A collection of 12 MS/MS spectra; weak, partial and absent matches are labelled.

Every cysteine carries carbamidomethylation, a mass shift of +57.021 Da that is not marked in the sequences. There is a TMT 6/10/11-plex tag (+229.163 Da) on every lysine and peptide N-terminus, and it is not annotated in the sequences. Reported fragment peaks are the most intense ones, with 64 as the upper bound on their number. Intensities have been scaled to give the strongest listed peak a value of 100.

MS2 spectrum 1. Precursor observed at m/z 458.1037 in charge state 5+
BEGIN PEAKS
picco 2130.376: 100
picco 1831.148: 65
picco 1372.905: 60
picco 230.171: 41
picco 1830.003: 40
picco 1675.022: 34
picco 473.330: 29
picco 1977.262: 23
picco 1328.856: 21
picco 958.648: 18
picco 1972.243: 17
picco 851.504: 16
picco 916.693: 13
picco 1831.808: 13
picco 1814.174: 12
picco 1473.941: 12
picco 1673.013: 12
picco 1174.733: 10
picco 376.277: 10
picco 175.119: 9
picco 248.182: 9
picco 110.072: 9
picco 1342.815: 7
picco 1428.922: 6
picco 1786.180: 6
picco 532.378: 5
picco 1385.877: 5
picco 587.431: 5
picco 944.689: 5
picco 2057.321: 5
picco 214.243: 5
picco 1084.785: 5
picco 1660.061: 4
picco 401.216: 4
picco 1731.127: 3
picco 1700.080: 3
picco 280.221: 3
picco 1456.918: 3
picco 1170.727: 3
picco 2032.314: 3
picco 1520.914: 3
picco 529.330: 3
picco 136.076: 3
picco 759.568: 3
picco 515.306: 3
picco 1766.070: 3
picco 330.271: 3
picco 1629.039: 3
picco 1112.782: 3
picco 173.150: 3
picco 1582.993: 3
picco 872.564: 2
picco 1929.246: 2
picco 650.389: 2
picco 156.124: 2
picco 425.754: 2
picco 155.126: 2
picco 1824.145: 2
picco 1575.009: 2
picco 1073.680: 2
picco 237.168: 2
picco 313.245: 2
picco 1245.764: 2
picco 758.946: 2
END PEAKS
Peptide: KKPATDGAKPK, 99%
Peaks accounted for:
intact tag 230.171
y2^2+ 237.168
y1 376.277
y2 473.330
b1 587.431
a2 916.693
b2 944.689
y5 958.648
y6 1073.680
a4 1084.785
b4 1112.782
y7 1174.733
y8 1245.764
b6 1328.856
y9 1342.815
b7 1385.877
a8 1428.922
b8 1456.918
y10 1700.080
a9 1786.180
b9 1814.174

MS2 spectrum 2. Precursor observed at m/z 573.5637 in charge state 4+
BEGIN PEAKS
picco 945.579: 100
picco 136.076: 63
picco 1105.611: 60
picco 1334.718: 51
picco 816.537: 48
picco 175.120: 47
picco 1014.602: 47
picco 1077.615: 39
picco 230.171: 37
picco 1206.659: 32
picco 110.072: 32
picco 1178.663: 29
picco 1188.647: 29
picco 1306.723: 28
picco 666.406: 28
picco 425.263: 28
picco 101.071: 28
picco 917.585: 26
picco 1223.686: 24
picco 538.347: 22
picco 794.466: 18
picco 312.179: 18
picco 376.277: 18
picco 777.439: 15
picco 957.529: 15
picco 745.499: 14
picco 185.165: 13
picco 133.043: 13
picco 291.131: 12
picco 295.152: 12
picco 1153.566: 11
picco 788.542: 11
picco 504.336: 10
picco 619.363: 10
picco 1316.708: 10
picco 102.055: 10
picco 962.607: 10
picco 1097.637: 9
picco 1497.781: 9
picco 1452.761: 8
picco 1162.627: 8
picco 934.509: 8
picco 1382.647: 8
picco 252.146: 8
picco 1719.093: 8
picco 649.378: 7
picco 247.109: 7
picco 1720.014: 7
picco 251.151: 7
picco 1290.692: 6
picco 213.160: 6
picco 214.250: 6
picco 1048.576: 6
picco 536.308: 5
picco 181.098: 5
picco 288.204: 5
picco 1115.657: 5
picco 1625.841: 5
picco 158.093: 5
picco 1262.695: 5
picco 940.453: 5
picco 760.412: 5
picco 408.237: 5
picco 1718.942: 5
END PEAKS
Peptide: GKTAECTQYQQILHR, 99%
Peaks accounted for:
imm. Q 101.071
imm. E 102.055
imm. H 110.072
imm. C(cam) 133.043
imm. Y 136.076
y1-NH3 158.093
y1 175.120
intact tag 230.171
int(LH) 251.151
y2-NH3 295.152
y2 312.179
y3-NH3 408.237
y3 425.263
y4 538.347
y5-NH3 649.378
y5 666.406
b3 745.499
y6-NH3 777.439
a4 788.542
y6 794.466
b4 816.537
a5 917.585
b5 945.579
y7 957.529
a6 1077.615
b6 1105.611
a7 1178.663
b7-H2O 1188.647
b7 1206.659
a8 1306.723
b8-H2O 1316.708
b8 1334.718
b9 1497.781
b10 1625.841

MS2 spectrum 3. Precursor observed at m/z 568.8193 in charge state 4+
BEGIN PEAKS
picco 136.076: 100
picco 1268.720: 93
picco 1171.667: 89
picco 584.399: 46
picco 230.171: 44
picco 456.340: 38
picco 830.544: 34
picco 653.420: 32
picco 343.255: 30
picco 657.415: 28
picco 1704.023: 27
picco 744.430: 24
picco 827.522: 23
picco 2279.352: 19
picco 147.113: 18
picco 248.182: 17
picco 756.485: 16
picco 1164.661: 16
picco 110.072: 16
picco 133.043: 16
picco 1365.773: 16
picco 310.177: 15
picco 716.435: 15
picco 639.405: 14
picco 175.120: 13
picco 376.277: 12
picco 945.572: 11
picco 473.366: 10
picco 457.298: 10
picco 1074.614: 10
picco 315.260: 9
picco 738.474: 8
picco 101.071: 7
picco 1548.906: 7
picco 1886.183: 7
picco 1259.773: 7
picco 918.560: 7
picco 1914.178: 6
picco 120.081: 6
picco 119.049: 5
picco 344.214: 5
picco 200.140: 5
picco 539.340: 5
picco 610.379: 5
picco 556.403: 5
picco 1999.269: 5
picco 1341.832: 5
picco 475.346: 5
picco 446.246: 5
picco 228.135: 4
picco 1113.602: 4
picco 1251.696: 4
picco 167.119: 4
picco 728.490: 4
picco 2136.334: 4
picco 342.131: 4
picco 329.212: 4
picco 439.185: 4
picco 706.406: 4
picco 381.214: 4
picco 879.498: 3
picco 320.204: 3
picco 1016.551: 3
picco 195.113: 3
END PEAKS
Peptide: LLQCYPPPEDAAVKGR, 99%
Peaks accounted for:
imm. Q 101.071
imm. C(cam) 133.043
imm. Y 136.076
int(PP-CO) 167.119
y1 175.120
int(PP) 195.113
intact tag 230.171
a1 315.260
int(PED) 342.131
b1 343.255
int(PPED) 439.185
b2 456.340
a3 556.403
b3 584.399
a4 716.435
b4 744.430
y6 830.544
y7 945.572
y8 1074.614
y9 1171.667
y10-NH3 1251.696
y10 1268.720
y11 1365.773

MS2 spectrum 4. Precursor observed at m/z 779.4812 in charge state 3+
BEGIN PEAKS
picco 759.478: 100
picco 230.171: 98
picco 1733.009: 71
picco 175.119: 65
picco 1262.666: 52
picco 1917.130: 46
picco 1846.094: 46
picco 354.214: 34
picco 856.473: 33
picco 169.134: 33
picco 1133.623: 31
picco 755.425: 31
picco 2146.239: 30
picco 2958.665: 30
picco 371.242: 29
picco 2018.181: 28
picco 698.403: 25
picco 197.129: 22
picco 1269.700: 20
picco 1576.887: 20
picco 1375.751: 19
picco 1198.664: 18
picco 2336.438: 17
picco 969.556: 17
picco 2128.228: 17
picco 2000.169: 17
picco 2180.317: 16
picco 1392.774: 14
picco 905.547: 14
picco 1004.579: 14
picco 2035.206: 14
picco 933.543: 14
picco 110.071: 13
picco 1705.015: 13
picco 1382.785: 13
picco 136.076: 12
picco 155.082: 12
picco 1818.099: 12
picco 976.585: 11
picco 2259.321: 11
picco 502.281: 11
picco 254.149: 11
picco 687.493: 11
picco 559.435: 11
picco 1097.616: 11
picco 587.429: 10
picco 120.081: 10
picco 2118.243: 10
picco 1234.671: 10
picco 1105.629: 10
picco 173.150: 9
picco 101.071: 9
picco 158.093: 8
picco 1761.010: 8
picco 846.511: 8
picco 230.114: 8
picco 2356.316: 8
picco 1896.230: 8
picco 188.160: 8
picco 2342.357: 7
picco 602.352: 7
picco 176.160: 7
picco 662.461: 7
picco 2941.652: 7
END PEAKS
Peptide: KFESLFPGKLEVVR, 60%
Peaks accounted for:
imm. F 120.081
y1-NH3 158.093
y1 175.119
intact tag 230.171
a1 559.435
b1 587.429
b3-NH3 846.511
b4-NH3 933.543
b9-NH3 1705.015
y13-NH3 1733.009
b10-NH3 1818.099
parent 2336.438

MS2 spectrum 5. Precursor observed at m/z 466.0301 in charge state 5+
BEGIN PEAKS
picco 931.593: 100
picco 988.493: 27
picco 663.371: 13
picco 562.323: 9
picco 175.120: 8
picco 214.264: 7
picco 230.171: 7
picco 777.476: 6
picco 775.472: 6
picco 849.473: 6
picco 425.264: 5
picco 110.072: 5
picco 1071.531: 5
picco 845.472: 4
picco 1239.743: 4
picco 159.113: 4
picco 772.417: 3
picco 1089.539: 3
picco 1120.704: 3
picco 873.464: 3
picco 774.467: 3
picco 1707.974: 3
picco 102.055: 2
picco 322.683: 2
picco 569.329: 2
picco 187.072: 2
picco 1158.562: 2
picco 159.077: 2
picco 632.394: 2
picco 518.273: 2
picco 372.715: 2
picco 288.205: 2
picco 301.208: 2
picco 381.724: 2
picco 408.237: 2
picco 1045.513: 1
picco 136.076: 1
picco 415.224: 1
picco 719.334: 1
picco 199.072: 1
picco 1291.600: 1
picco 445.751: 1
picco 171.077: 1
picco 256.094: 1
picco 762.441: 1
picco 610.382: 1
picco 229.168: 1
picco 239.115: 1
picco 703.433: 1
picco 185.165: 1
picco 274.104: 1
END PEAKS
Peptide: REEQTDTSDGESVTHHIR, 99%
Peaks accounted for:
imm. E 102.055
imm. H 110.072
y1 175.120
intact tag 230.171
int(GES-H2O) 256.094
int(GES) 274.104
y2 288.205
b3^2+ 322.683
y6-H2O^2+ 372.715
y6^2+ 381.724
y3-NH3 408.237
y3 425.264
y9^2+ 518.273
y4 562.323
y5 663.371
y6 762.441
b4 772.417
a5 845.472
y7 849.473
b5 873.464
b6 988.493
b7-H2O 1071.531
b7 1089.539
b8-H2O 1158.562
b9 1291.600

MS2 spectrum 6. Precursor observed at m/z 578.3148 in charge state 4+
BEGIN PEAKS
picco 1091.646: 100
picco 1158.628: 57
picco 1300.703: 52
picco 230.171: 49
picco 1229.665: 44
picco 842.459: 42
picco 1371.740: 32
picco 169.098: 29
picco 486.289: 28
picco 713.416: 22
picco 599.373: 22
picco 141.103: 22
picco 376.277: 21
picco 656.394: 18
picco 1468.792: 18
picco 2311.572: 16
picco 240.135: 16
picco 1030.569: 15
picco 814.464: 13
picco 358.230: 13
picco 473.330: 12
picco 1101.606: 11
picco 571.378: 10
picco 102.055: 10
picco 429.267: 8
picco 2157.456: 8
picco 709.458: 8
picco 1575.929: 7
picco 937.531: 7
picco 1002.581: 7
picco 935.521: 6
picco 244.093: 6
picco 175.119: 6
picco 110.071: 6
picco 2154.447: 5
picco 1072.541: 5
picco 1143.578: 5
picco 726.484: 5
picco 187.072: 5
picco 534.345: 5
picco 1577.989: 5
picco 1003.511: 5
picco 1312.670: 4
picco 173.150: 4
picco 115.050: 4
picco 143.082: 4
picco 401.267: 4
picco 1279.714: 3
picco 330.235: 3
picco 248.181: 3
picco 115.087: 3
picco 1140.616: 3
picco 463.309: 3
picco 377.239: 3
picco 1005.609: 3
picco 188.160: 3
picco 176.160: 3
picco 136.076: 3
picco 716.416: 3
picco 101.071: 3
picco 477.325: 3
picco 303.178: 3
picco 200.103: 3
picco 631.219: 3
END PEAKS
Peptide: QAGIGGEPAAAGAGCSPRPK, 99%
Peaks accounted for:
imm. Q 101.071
imm. E 102.055
int(GG) 115.050
int(AA-CO) 115.087
int(PA-CO) 141.103
int(AA) 143.082
int(PA) 169.098
int(GE) 187.072
int(AAG) 200.103
intact tag 230.171
int(PAA) 240.135
int(GGE) 244.093
a1 330.235
b1 358.230
y1 376.277
b2 429.267
y2 473.330
b3 486.289
a4 571.378
b4 599.373
b5 656.394
y4-NH3 709.458
b6 713.416
y4 726.484
a7 814.464
b7 842.459
y7 1030.569
y8 1101.606
y9-H2O 1140.616
y9 1158.628
y10 1229.665
y11 1300.703
y12 1371.740
y13 1468.792

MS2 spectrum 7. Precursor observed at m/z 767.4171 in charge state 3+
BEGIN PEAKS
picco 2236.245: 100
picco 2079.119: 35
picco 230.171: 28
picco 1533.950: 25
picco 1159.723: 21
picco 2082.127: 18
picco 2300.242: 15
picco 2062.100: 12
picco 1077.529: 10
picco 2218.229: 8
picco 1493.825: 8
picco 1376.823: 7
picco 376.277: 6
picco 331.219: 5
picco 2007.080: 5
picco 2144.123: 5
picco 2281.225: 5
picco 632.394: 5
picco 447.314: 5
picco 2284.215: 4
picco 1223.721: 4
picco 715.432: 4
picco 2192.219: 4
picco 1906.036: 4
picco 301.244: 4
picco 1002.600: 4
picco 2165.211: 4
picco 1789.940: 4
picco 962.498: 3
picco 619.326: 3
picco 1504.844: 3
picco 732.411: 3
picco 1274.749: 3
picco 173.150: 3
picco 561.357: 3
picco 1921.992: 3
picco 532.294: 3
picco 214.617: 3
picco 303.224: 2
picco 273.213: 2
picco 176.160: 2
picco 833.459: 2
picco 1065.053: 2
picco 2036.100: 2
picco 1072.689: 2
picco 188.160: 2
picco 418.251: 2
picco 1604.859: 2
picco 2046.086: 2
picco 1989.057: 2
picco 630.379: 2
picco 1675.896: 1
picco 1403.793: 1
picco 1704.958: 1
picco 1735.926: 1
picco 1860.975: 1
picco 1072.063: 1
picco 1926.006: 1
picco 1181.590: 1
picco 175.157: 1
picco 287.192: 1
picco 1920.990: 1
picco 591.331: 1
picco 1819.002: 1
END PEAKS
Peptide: TSNSLTEDSKM[Oxidation]ANAK, 90%
Peaks accounted for:
intact tag 230.171
a1 303.224
b1 331.219
y1 376.277
b2 418.251
y2 447.314
b3 532.294
y3 561.357
a4 591.331
b4 619.326
y4 632.394
y5-CH4SO 715.432
b5 732.411
b6 833.459
b7 962.498
y6-CH4SO 1072.689
b8 1077.529
y7-CH4SO 1159.723
y7 1223.721
y8-CH4SO 1274.749
y9-CH4SO 1403.793
y10-CH4SO 1504.844
b11-CH4SO 1604.859
b12-CH4SO 1675.896
y12-CH4SO 1704.958
b13-CH4SO 1789.940
y13-CH4SO 1819.002
b14-CH4SO 1860.975
y14-CH4SO 1906.036
parent 2300.242

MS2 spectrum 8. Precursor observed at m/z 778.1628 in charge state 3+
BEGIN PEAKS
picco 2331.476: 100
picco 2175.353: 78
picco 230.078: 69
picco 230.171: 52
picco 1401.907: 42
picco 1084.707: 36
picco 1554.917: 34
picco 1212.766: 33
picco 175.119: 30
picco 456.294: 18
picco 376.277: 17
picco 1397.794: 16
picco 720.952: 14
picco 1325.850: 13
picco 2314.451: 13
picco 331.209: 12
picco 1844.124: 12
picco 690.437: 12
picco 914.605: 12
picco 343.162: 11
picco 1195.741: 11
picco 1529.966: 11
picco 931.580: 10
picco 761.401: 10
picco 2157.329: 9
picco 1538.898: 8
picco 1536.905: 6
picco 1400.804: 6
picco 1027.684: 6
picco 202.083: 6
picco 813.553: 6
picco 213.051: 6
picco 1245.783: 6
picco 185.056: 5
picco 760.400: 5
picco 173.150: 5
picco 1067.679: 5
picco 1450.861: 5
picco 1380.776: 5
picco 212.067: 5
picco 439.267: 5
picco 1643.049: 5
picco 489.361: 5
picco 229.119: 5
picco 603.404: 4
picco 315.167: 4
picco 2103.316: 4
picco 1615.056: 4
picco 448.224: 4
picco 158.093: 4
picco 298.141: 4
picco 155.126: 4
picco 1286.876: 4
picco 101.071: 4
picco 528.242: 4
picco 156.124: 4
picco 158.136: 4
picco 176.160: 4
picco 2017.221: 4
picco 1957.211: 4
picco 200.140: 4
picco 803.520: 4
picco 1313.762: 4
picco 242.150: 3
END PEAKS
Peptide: IKKTQDQISNIK, 99%
Peaks accounted for:
imm. Q 101.071
intact tag 230.171
y1 376.277
y2 489.361
y3 603.404
y4 690.437
y5 803.520
y6 931.580
b5 1286.876
b6 1401.907
b7 1529.966
a8 1615.056
b8 1643.049
b10 1844.124
b11 1957.211

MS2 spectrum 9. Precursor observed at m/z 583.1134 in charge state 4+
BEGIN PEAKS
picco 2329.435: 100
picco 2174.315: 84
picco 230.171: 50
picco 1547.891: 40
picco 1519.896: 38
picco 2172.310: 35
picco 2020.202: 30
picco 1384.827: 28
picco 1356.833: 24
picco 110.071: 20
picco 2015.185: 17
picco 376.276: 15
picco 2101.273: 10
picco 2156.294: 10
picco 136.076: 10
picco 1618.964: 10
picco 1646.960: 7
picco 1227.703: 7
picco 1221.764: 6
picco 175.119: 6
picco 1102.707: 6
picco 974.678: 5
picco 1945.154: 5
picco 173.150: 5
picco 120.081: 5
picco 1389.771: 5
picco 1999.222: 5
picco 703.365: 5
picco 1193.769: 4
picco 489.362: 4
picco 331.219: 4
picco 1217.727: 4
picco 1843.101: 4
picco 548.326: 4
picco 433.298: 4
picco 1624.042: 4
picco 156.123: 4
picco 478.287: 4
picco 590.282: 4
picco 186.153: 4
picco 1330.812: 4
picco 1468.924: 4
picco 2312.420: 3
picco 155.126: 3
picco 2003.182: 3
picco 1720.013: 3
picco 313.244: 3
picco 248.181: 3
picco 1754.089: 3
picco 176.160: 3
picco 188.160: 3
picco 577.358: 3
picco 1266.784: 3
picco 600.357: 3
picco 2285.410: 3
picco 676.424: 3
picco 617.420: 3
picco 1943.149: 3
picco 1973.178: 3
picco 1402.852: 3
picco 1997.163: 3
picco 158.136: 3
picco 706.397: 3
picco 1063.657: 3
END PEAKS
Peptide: TFVEKYEKQIK, 90%
Peaks accounted for:
imm. F 120.081
imm. Y 136.076
intact tag 230.171
b1 331.219
y1 376.276
b2 478.287
y2 489.362
b3 577.358
y3 617.420
b4 706.397
y4 974.678
b5 1063.657
y6 1266.784
y7 1624.042
y10 1999.222
parent 2329.435

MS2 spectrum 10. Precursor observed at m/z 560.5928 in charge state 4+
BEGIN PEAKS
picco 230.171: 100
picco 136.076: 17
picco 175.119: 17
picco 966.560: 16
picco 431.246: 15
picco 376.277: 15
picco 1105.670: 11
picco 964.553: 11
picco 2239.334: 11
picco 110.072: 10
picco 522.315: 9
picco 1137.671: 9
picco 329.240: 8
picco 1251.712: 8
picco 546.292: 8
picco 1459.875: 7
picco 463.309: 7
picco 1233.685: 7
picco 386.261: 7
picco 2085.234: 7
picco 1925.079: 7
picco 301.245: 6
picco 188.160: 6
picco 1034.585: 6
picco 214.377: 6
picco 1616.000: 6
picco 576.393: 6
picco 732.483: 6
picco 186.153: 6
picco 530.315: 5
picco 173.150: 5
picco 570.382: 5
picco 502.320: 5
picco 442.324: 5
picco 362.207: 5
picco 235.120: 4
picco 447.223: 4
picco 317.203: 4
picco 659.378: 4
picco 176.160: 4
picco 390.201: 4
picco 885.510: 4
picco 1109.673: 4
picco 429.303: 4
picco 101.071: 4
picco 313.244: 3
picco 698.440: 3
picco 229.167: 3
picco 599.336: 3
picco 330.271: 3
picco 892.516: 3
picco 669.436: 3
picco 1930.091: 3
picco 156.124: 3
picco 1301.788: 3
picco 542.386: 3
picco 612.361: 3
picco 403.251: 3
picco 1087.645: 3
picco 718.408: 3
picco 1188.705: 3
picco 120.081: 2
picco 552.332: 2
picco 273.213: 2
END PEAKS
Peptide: VLQQVKAESEHKR, 90%
Peaks accounted for:
imm. Q 101.071
imm. H 110.072
y1 175.119
intact tag 230.171
a1 301.245
b1 329.240
b2 442.324
a3 542.386
b3 570.382
y3 669.436
b4 698.440
y5 885.510

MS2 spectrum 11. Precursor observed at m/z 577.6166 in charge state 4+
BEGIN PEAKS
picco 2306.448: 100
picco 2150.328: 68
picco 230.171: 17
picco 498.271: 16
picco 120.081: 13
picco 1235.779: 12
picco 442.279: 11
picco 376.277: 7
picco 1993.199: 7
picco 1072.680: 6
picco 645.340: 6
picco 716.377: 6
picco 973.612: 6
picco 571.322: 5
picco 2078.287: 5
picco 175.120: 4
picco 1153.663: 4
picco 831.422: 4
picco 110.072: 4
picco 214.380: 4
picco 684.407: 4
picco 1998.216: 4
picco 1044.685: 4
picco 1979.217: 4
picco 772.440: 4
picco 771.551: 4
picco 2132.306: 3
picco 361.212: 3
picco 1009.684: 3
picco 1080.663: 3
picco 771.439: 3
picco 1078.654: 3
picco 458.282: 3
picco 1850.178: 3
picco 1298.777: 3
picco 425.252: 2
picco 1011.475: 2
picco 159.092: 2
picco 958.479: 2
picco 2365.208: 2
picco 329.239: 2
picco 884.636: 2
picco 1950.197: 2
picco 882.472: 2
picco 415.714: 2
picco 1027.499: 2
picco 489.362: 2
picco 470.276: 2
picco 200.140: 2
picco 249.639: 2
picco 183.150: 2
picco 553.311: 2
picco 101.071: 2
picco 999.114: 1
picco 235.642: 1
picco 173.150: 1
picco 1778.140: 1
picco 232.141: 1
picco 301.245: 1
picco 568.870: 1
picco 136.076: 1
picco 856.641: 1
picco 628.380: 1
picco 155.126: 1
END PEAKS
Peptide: VEASKVPEYIKK, 90%
Peaks accounted for:
imm. Y 136.076
intact tag 230.171
a1 301.245
b1 329.239
y1 376.277
b2 458.282
b5 973.612
y4 1009.684
a6 1044.685
b6 1072.680
y6 1235.779
b8 1298.777
y10 1850.178
y11 1979.217

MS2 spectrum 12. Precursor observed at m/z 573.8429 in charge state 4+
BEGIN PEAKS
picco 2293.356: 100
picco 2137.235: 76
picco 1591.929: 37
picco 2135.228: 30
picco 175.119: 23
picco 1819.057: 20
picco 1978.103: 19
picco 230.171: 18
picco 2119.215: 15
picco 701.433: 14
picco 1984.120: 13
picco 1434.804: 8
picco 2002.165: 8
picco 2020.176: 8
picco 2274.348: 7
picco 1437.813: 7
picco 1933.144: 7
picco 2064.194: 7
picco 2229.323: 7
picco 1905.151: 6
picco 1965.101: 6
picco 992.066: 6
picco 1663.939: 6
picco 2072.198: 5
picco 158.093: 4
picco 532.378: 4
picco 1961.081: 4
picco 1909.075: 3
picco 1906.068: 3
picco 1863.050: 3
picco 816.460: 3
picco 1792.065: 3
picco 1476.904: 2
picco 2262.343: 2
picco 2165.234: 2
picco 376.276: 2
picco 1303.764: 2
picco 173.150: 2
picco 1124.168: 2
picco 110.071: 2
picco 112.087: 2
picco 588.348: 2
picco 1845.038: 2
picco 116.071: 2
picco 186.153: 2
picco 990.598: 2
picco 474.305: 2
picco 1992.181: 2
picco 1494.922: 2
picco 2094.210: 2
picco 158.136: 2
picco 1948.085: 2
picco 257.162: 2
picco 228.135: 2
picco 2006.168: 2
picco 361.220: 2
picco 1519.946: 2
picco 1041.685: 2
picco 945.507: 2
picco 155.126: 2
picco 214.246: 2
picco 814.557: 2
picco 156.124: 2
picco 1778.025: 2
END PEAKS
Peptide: GSSTAKKEDINLSVR, 99%
Peaks accounted for:
imm. R-NH3 112.087
y1-NH3 158.093
y1 175.119
intact tag 230.171
y2-NH3 257.162
y3 361.220
y4 474.305
y5 588.348
y6 701.433
y7 816.460
y8 945.507
b6 990.598
b8 1476.904
b9 1591.929
b11 1819.057
b13-NH3 2002.165
y14 2006.168

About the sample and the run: Organism of origin: Homo sapiens. Digestion of the proteins employed trypsin. Instrument for these spectra: Q Exactive HF-X. Fragments with a clear isotope pattern were recalculated as singly charged ions.